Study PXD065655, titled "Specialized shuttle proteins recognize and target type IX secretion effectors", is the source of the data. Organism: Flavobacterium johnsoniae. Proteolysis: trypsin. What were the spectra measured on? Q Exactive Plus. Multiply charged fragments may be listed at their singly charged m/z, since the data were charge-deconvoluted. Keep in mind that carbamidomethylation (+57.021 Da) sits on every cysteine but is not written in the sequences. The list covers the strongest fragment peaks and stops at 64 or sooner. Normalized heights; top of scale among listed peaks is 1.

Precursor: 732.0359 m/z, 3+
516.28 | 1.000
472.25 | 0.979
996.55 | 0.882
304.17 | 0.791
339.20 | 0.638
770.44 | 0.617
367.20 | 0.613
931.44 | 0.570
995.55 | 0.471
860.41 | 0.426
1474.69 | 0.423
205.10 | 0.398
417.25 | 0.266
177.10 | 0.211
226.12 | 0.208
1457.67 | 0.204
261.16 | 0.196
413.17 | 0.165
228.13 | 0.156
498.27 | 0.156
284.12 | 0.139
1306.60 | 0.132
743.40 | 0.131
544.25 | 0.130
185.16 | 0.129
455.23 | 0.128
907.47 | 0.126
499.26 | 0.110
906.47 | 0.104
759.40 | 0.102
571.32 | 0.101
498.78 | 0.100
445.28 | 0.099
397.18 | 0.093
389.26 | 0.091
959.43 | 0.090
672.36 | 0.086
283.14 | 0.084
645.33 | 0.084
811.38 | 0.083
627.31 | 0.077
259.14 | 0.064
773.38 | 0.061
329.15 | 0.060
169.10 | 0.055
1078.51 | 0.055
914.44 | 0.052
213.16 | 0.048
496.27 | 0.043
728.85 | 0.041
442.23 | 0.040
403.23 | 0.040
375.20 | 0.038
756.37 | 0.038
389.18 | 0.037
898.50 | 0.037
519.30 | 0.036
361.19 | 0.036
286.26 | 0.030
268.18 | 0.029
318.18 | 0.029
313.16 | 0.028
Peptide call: GFVIVGFPANNFASQEPGTNK
Probability: 0.99
Mass error: +0.2 ppm | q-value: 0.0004 | Residues whose order the peaks leave open: G1-F2, V5-G6, P8-A9, Q15-E16, P17-T19, N20-K21
Fragment matches: [(516.28, "y5"), (304.17, "b3"), (931.44, "y9"), (860.41, "y8"), (1474.69, "y14"), (205.10, "b2"), (417.25, "b4"), (177.10, "a2"), (1457.67, "y14-17"), (261.16, "y2"), (498.27, "y5-18"), (284.12, "internal-EPG"), (1306.60, "y12"), (544.25, "internal-PANNF"), (185.16, "internal-VI-28"), (397.18, "internal-PANN"), (389.26, "a4"), (283.14, "internal-PAN"), (811.38, "y15(2+)"), (627.31, "y6-18"), (773.38, "y7"), (169.10, "internal-PA"), (1078.51, "y10"), (213.16, "internal-VI")]